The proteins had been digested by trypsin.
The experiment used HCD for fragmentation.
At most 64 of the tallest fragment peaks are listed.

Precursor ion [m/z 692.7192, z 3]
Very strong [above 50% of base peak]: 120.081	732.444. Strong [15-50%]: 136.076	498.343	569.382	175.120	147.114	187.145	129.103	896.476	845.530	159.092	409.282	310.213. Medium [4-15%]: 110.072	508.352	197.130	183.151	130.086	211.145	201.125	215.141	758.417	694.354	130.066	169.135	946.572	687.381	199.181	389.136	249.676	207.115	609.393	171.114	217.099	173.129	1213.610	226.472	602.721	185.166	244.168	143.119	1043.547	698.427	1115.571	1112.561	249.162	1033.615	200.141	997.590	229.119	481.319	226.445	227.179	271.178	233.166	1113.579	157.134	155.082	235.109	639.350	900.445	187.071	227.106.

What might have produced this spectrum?
VPIVVTGN(deam)DFSTLYAPLIR
Posterior probability: 0.95
Close rivals: none

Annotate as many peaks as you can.
120.081 imm(F) | 136.076 imm(Y) | 169.135 a(2) | 173.129 internal VT-CO | 175.120 y(1) | 183.151 internal PI-CO | 187.145 internal TL-CO | 197.130 b(2) | 199.181 internal LI-CO | 201.125 internal VT | 207.115 internal FS-CO | 211.145 internal PI | 215.141 internal TL | 217.099 internal FS-H2O | 227.179 internal LI | 235.109 internal FS | 249.676 y(4)^2 | 271.178 y(2)-NH3 | 310.213 b(3) | 389.136 internal TGN(deam)D | 409.282 b(4) | 481.319 y(4)-NH3 | 498.343 y(4) | 508.352 b(5) | 569.382 y(5) | 609.393 b(6) | 639.350 y(11)-H2O^2 | 732.444 y(6) | 845.530 y(7) | 896.476 b(9) | 946.572 y(8) | 1033.615 y(9) | 1043.547 b(10) | 1112.561 b(11)-H2O | 1213.610 b(12)-H2O

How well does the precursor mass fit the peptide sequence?
Computed m/z 692.7174, giving +2.6 ppm error.

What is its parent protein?
Ribulose bisphosphate carboxylase/oxygenase activase, chloroplastic (CFC21_052578, A0A9R1G912), residues 268 to 286; it is shared, with other genes numbering 9.

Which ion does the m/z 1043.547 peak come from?
The annotation at m/z 1043.547 is b(10), which stands for the first 10 residues (VPIVVTGNDF), charge 1+.